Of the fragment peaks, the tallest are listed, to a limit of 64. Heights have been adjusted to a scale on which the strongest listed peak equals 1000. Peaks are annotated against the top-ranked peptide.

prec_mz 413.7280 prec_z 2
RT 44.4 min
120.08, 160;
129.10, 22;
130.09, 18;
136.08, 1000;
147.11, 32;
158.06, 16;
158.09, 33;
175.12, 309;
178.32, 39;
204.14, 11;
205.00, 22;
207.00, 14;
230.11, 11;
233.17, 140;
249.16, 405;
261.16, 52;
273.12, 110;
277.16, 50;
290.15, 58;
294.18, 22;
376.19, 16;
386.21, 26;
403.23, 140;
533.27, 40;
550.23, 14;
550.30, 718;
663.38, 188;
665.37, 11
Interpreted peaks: 120.08 imm(F), 129.10 y(1)-H2O, 130.09 y(1)-NH3, 136.08 imm(Y), 147.11 y(1), 233.17 internal-IF-CO, 249.16 a(2), 261.16 internal-IF, 277.16 b(2), 386.21 y(4)-NH3, 403.23 y(4), 533.27 y(5)-NH3, 550.30 y(5), 663.38 y(6)
Top hit: YIFANAK
Est. probability: 0.90
PTMs: none; Formula: C40H59N9O10; Calculated monoisotopic mass: 825.4385 Da; Mass error: +3.6 ppm; Explained intensity: 81%; Measured neutral mass: 825.441 Da

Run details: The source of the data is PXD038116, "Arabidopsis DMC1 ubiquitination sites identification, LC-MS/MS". Conditions of this sample: organism: Arabidopsis thaliana; material: recombinant DMC1 protein purified from Escherichia coli; treatment: in vitro ubiquitination assay. Proteolytic enzyme: trypsin. Instrument of acquisition: Orbitrap Fusion Lumos.